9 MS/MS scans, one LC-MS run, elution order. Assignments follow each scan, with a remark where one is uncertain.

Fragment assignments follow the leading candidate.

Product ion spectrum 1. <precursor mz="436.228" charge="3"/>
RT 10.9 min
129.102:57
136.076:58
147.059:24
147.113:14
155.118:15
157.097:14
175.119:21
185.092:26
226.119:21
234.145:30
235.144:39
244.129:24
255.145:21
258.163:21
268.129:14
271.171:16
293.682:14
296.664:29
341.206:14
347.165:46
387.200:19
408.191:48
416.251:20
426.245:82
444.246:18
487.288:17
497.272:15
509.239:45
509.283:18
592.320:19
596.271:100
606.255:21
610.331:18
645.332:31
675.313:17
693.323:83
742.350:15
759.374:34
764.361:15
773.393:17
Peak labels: 147.113 y1 +K; 234.145 y2 +S; 408.191 y3 +C[+71.0371]; 509.239 y4 +T; 596.271 y5 +S; 693.323 y6 +P; 347.165 y6^2; 764.361 y7 +A; 444.246 b4; 129.102 y1-H2O; 675.313 y6-H2O; 416.251 a4
Candidate: VDKTVAPSTC[+71.0371]SK
Confidence: 90%

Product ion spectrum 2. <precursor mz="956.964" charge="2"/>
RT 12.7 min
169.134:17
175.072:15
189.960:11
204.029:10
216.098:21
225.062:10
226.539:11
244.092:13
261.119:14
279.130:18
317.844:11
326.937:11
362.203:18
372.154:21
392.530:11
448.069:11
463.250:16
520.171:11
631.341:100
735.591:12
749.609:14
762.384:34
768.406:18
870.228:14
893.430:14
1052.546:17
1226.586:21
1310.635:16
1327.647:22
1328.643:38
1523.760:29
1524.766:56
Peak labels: 362.203 y3 +NTK; 463.250 y4 +T; 631.341 y6 +PA; 768.406 y7 +H; 1052.546 y10 +NVA; 1226.586 y11 +C[+71.0371]; 1327.647 y12 +T; 1523.760 y14 +PV; 762.384 y14^2; 175.072 b2 +SS; 244.092 b3-H2O; 372.154 b4-H2O; 216.098 int(SQ)
Candidate: SSSQPVTC[+71.0371]NVAHPATNTK
Confidence: 90%

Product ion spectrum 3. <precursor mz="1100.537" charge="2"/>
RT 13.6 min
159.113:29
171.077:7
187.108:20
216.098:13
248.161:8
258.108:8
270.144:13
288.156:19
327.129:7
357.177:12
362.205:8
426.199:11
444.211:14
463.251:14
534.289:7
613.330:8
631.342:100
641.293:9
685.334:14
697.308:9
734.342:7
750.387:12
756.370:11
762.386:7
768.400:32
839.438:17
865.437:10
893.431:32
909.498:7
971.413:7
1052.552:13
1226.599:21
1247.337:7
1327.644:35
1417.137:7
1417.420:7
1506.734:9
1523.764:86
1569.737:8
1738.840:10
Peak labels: 248.161 y2 +TK; 362.205 y3 +N; 463.251 y4 +T; 534.289 y5 +A; 631.342 y6 +P; 768.400 y7 +H; 839.438 y8 +A; 1052.552 y10 +NV; 1226.599 y11 +C[+71.0371]; 1327.644 y12 +T; 1523.764 y14 +PV; 762.386 y14^2; 187.108 b2 +SV; 288.156 b3 +T; 1569.737 b15; 613.330 y6-H2O; 750.387 y7-H2O; 1506.734 y14-NH3; 270.144 b3-H2O; 357.177 b4-H2O; 444.211 b5-H2O; 159.113 a2; 216.098 int(SQ); 685.334 int(PVTC[+71.0371]NV)
Candidate: SVTSSSQPVTC[+71.0371]NVAHPATNTK
Confidence: 90%

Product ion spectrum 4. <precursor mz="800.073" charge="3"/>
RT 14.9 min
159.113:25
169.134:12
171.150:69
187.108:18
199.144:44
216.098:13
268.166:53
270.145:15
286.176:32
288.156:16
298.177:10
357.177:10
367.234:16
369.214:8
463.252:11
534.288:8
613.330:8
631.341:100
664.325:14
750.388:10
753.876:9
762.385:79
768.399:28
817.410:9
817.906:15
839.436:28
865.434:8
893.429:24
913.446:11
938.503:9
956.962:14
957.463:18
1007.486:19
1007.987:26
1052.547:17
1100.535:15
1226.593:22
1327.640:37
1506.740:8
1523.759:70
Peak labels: 463.252 y4; 534.288 y5 +A; 631.341 y6 +P; 768.399 y7 +H; 839.436 y8 +A; 938.503 y9 +V; 1052.547 y10 +N; 1226.593 y11 +C[+71.0371]; 1327.640 y12 +T; 664.325 y12^2; 1523.759 y14 +PV; 762.385 y14^2; 913.446 y17^2 +SSQ; 956.962 y18^2 +S; 1007.486 y19^2 +T; 1100.535 y21^2 +SV; 199.144 b2 +VV; 286.176 b3 +S; 613.330 y6-H2O; 750.388 y7-H2O; 1506.740 y14-NH3; 753.876 y14-NH3^2; 817.410 y15-H2O^2; 817.906 y15-NH3^2; 268.166 b3-H2O; 367.234 b4-H2O; 171.150 a2; 159.113 int(VS-CO); 187.108 int(VS); 216.098 int(SQ); 270.145 int(PAT); 288.156 int(SVT); 298.177 int(PVT); 957.463 y18^2+i; 1007.987 y19^2+i
Candidate: VVSVTSSSQPVTC[+71.0371]NVAHPATNTK
Confidence: 90%

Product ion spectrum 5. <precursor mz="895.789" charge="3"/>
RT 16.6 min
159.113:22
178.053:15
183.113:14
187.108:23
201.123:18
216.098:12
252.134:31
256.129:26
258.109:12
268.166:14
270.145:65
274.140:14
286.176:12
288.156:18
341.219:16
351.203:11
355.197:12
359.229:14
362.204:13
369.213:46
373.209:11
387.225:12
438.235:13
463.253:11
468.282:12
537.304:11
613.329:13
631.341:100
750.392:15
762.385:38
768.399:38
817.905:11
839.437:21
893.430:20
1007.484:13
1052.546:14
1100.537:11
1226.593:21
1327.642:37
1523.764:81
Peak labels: 362.204 y3 +NTK; 463.253 y4 +T; 631.341 y6 +PA; 768.399 y7 +H; 839.437 y8 +A; 1052.546 y10 +NV; 1226.593 y11 +C[+71.0371]; 1327.642 y12 +T; 1523.764 y14 +PV; 762.385 y14^2; 1007.484 y19^2; 1100.537 y21^2 +SV; 201.123 b2 +LS; 288.156 b3 +S; 387.225 b4 +V; 613.329 y6-H2O; 750.392 y7-H2O; 817.905 y15-NH3^2; 183.113 b2-H2O; 270.145 b3-H2O; 369.213 b4-H2O; 468.282 b5-H2O; 359.229 a4; 159.113 int(SV-CO); 187.108 int(SV); 216.098 int(SQ); 256.129 int(SSV-H2O); 268.166 int(SVV-H2O); 274.140 int(SSV); 286.176 int(SVV); 373.209 int(SSVV)
Candidate: LSSVVSVTSSSQPVTC[+71.0371]NVAHPATNTK
Confidence: 90%

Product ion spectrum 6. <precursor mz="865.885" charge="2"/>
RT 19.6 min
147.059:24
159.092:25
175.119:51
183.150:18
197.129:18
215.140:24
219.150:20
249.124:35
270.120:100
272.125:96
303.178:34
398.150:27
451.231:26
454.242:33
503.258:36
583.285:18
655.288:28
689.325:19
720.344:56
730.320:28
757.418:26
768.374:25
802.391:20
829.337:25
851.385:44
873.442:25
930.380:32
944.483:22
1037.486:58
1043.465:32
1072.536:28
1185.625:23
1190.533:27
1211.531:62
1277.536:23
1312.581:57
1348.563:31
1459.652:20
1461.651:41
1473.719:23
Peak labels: 270.120 y2 +HN; 454.242 y4 +AL; 583.285 y5 +E; 720.344 y6 +H; 851.385 y7 +M; 1037.486 y9 +SV; 1211.531 y10 +C[+71.0371]; 1312.581 y11 +T; 1459.652 y12 +F; 272.125 b3 +GDV; 1277.536 b11; 1348.563 b12 +A; 1461.651 b13 +L; 249.124 int(FT); 398.150 int(MHE); 451.231 int(HEAL)
Candidate: GDVFTC[+71.0371]SVMHEALHN
Confidence: 90%

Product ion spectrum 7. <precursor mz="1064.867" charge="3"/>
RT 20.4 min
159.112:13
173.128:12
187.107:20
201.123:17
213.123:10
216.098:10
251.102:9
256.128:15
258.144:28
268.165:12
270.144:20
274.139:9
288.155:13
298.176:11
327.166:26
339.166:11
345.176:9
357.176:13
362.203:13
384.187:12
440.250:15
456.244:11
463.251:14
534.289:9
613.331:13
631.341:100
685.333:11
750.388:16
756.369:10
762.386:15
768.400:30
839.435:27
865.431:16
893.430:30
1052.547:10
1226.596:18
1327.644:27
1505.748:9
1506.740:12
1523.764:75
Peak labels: 362.203 y3 +NTK; 463.251 y4 +T; 534.289 y5 +A; 631.341 y6 +P; 768.400 y7 +H; 839.435 y8 +A; 1052.547 y10 +NV; 1226.596 y11 +C[+71.0371]; 1327.644 y12 +T; 1523.764 y14 +PV; 762.386 y14^2; 258.144 b3 +SGL; 345.176 y3-NH3; 613.331 y6-H2O; 750.388 y7-H2O; 1505.748 y14-H2O; 1506.740 y14-NH3; 159.112 int(SV-CO); 173.128 int(SL-CO); 187.107 int(SV); 201.123 int(SL); 216.098 int(SQ); 251.102 int(YS); 256.128 int(SSV-H2O); 270.144 int(PAT); 274.139 int(SSV); 288.155 int(SLS); 298.176 int(PVT); 384.187 int(PATN); 685.333 int(PVTC[+71.0371]NV)
Candidate: SGLYSLSSVVSVTSSSQPVTC[+71.0371]NVAHPATNTK
Confidence: 90%

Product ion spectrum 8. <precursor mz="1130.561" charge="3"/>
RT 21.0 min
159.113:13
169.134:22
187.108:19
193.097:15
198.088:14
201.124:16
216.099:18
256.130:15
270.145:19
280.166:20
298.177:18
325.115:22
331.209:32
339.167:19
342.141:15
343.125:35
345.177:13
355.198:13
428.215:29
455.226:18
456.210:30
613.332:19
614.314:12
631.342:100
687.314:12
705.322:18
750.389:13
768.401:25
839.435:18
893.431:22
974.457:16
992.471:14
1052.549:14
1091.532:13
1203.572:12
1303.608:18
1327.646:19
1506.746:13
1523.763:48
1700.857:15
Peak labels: 631.342 y6; 768.401 y7 +H; 839.435 y8 +A; 1052.549 y10 +NV; 1327.646 y12 +TC[+71.0371]; 1523.763 y14 +PV; 216.099 b2 +QS; 705.322 b7; 992.471 b10 +LSS; 1091.532 b11 +V; 345.177 y3-NH3; 613.332 y6-H2O; 614.314 y6-NH3; 750.389 y7-H2O; 1506.746 y14-NH3; 198.088 b2-H2O; 342.141 b4-H2O; 343.125 b4-NH3; 455.226 b5-H2O; 456.210 b5-NH3; 687.314 b7-H2O; 974.457 b10-H2O; 159.113 int(SV-CO); 187.108 int(SV); 201.124 int(LS); 270.145 int(S[-18.0106]LS); 280.166 int(PVT-H2O); 298.177 int(PVT)
Candidate: QSSGLYS[-18.0106]LSSVVSVTSSSQPVTC[+71.0371]NVAHPATNTK
Confidence: 5%
Lower-ranked matches: QSSGLYSLSSVVS[-18.0106]VTSSSQPVTC[+71.0371]NVAHPATNTK - 5%; QSSGLYSLSSVVSVTS[-18.0106]SSQPVTC[+71.0371]NVAHPATNTK - 5%; QSSGLYSLSSVVSVTSSS[-18.0106]QPVTC[+71.0371]NVAHPATNTK - 5%
The fragments leave the site open.

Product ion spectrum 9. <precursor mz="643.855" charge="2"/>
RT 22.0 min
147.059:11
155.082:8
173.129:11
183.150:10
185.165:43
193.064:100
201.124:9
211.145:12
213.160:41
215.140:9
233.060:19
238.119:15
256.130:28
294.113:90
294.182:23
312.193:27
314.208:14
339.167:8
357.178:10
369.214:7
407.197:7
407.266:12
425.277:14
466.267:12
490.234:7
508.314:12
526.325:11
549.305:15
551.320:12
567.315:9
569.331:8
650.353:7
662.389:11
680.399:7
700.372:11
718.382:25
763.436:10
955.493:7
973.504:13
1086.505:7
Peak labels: 193.064 y1 +C[+71.0371]; 294.113 y2 +T; 407.197 y3 +L; 973.504 y9; 213.160 b2 +LV; 314.208 b3 +T; 490.234 y4-H2O; 955.493 y9-H2O; 185.165 a2; 155.082 int(PG); 173.129 int(VT-CO); 201.124 int(VT); 215.140 int(LT); 238.119 int(TPG-H2O); 256.130 int(TPG); 369.214 int(TPGL); 466.267 int(PTPGL); 567.315 int(PTPGLT)
Candidate: LVTPTPGLTLTC[+71.0371]
Confidence: 45%
Lower-ranked matches: LVTPTGPLTLTC[+71.0371] - 35%
The order of two neighbouring residues is in doubt.

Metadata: Origin (species): Homo sapiens. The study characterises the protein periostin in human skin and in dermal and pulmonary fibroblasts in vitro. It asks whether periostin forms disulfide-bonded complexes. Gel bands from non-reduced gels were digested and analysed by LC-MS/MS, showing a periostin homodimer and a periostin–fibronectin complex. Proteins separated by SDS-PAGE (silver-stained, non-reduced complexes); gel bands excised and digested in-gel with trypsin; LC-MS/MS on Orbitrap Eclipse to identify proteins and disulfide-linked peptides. Experimental condition: material: dermal fibroblasts; fraction: gel band 4; extract: silver-stained gel band, in-gel tryptic digest. Digestion of the proteins employed trypsin. Setup: Orbitrap Eclipse, HCD.